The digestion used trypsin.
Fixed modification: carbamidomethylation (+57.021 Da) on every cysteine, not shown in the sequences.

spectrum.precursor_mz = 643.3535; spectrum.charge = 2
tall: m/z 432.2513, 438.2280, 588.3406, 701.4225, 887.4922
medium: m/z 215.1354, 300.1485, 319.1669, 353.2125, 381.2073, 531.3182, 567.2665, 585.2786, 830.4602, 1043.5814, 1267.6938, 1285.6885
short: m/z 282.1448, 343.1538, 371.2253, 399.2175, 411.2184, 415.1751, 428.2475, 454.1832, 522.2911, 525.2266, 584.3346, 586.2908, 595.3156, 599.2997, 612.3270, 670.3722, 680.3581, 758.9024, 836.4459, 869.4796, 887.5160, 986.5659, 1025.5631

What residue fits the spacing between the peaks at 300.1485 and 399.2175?
The spacing comes out at 99.0690. That corresponds to valine (V), residue mass 99.0684.

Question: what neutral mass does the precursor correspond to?
Take the m/z, subtract 1.00728, multiply what remains by 2, and you get 1284.692 Da.

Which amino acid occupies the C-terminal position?
Arginine, written R.

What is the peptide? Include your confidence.
EIGVGEIGVISGR
P(correct): 0.99
Other candidates: -

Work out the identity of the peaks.
319.1669 is y3 | 432.2513 is y4 | 531.3182 is y5 | 588.3406 is y6 | 701.4225 is y7 | 830.4602 is y8 | 887.4922 is y9 | 986.5659 is y10 | 1043.5814 is y11 | 522.2911 is y11(2+) | 300.1485 is b3 | 399.2175 is b4 | 585.2786 is b6 | 869.4796 is y9-18 | 1025.5631 is y11-18 | 282.1448 is b3-18 | 381.2073 is b4-18 | 438.2280 is b5-18 | 567.2665 is b6-18 | 680.3581 is b7-18 | 836.4459 is b9-18 | 215.1354 is a2 | 371.2253 is a4 | 1285.6885 is prec

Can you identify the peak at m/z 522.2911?
At m/z 522.2911: y11(2+), corresponding to the last 11 residues (GVGEIGVISGR), charge 2+.

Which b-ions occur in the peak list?
b3, b4 and b6.

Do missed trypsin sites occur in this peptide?
None were missed.

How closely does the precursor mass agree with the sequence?
-8.8 ppm, based on a calculated m/z of 643.3592.